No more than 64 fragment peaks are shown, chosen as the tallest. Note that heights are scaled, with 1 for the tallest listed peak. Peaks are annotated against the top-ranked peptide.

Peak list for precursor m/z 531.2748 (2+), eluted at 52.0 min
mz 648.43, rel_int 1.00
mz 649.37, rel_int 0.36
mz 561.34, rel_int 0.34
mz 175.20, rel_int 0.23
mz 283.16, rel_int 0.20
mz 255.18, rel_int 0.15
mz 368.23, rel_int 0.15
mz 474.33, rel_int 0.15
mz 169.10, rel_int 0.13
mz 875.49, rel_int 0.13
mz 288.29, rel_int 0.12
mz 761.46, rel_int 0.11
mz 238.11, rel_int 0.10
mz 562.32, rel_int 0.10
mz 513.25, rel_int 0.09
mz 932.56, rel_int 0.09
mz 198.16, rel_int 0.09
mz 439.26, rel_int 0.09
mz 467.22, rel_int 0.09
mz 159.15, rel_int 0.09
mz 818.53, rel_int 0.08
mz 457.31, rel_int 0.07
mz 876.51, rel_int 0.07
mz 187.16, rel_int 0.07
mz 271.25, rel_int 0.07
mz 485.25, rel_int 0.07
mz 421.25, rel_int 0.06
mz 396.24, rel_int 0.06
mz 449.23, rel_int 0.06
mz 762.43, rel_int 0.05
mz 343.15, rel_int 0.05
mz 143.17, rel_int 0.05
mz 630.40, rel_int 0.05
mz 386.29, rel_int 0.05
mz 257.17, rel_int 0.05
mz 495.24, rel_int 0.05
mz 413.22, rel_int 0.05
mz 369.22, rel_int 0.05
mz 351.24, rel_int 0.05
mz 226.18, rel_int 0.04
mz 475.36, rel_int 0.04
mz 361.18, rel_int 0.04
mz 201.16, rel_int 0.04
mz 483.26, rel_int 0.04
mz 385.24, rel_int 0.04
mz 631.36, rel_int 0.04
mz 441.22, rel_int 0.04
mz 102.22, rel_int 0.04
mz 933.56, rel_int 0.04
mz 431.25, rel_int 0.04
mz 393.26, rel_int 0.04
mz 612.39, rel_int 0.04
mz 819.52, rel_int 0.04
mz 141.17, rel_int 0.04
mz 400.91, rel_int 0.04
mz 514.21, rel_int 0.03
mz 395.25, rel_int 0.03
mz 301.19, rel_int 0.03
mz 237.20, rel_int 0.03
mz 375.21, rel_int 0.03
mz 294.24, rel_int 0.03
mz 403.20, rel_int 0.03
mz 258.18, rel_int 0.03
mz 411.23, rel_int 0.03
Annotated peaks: {"y1 +R": 175.20, "y2 +L": 288.29, "y3 +W": 474.33, "y4 +S": 561.34, "y5 +S": 648.43, "y6 +L": 761.46, "y7 +G": 818.53, "y8 +G": 875.49, "y9 +G": 932.56, "b2 +EG": 187.16, "b4 +GG": 301.19, "y2-NH3": 271.25, "y3-NH3": 457.31, "y5-H2O": 630.40, "b2-H2O": 169.10, "b3-H2O": 226.18, "b4-H2O": 283.16, "b5-H2O": 396.24, "b6-H2O": 483.26, "a5": 386.29, "y3 isotope": 475.36, "y4 isotope": 562.32, "y5 isotope": 649.37, "y6 isotope": 762.43, "y7 isotope": 819.52, "y8 isotope": 876.51, "y9 isotope": 933.56}
Candidate peptides:
#1 EGGGLSSWLR - high
Chemical formula: C46H72N14O15
Calculated mass: 1060.5302 Da
Matched intensity: 64%
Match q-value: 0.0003
Protein: Uncharacterized protein (Tb10.389.1160, Q388Z1)
Position in protein: 703-712
Neutral mass: 1060.535 Da

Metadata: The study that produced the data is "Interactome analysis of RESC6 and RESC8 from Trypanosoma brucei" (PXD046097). The sample is from Trypanosoma brucei. Conditions of this sample: strain: procyclic form 29-13; material: mitochondrial extract; extract: streptavidin pulldown of biotinylated proteins; genotype: RESC8-TurboID, RESC14 RNAi. The proteins were cleaved with trypsin. Note that the data were acquired on Orbitrap Fusion Lumos with HCD fragmentation. Low-resolution MS/MS; allow 0.5 m/z on fragment masses.